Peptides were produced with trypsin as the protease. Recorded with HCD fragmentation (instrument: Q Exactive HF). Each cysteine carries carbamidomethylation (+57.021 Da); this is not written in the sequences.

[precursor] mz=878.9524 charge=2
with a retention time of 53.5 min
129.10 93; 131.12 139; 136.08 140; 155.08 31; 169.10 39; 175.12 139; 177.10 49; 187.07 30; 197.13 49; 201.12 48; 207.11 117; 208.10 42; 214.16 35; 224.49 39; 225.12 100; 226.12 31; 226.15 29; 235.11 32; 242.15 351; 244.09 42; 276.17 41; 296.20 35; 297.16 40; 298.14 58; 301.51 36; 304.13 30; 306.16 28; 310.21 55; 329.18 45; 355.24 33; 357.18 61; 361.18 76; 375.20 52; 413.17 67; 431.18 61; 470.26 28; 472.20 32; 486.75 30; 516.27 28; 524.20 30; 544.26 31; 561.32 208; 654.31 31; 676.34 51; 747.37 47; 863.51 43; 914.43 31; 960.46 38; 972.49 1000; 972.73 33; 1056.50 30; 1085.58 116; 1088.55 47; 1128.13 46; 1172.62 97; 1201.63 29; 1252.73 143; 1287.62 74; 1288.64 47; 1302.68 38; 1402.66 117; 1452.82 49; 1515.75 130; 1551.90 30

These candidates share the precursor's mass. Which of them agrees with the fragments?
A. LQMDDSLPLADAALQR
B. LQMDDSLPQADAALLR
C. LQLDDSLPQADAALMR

C, which is LQLDDSLPQADAALMR. Ion matches (b and y): 3 for A, 3 for B and 15 for C.

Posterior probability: 99%
Peaks accounted for: y1 = 175.12; y2 = 306.16; y5 = 561.32; y6 = 676.34; y7 = 747.37; y9 = 972.49; y9²⁺ = 486.75; y10 = 1085.58; y11 = 1172.62; y12 = 1287.62; y13 = 1402.66; y14 = 1515.75; b2 = 242.15; b3 = 355.24; b4 = 470.26; b2-NH3 = 225.12; b6-H2O = 654.31; a2 = 214.16; internal AD = 187.07; internal SL = 201.12; internal PQ = 226.12; internal PQA = 297.16; internal QLD = 357.18; internal LDDS = 431.18; internal QLDD = 472.20